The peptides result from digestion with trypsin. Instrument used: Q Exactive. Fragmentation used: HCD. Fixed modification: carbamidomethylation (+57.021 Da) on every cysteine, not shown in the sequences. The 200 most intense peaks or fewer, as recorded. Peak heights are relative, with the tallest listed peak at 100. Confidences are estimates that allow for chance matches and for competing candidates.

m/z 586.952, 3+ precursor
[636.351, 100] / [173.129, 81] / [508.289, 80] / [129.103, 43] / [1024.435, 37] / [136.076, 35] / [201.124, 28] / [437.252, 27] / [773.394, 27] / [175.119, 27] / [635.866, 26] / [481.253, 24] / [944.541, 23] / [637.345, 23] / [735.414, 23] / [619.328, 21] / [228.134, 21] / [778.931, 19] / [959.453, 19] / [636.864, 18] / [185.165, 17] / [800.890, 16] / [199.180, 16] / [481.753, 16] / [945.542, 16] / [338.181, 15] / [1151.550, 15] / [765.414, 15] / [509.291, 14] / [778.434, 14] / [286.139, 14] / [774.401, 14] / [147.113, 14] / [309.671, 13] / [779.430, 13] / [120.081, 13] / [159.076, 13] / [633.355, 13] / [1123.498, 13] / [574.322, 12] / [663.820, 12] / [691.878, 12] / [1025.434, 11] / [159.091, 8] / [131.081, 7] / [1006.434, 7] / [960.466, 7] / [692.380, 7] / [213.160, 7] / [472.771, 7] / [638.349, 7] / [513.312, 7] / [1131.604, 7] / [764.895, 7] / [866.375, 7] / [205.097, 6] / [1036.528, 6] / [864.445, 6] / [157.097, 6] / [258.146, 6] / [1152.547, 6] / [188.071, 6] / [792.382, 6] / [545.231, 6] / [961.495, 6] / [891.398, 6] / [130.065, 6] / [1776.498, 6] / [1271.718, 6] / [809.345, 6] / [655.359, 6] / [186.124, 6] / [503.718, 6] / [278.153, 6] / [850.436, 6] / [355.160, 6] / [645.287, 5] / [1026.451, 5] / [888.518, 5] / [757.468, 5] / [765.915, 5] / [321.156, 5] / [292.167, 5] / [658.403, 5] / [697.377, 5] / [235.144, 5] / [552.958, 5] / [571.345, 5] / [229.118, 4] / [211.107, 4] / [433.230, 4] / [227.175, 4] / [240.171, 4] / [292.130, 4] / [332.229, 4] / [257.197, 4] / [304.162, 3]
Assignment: GTGTYKDWDVQAVYR (99%)
Modifications: none
Formula: C79H115N21O25
Calculated monoisotopic mass: 1757.8373 Da
Cleavages seen: 10 of 14
Precursor neutral mass: 1757.834 Da
Fragment matches: y5 (636.351), y4 (508.289), b9 (1024.435), Imm-Y (136.076), y3 (437.252), y1 (175.119), y6 (735.414), y5-NH3 (619.328), int VQ (228.134), y13++ (800.890), y2 (338.181), y9 (1151.550), y4 isotope (509.291), b2 (159.076), b10 (1123.498), b9 isotope (1025.434), Imm-W (159.091), a2 (131.081), b9-H2O (1006.434), y8 (1036.528), y9 isotope (1152.547), y13-NH3++ (792.382), int KDWD (545.231), b8-H2O (891.398), b9-H2O++ (503.718), y7 (850.436), y2-NH3 (321.156), int YK (292.167)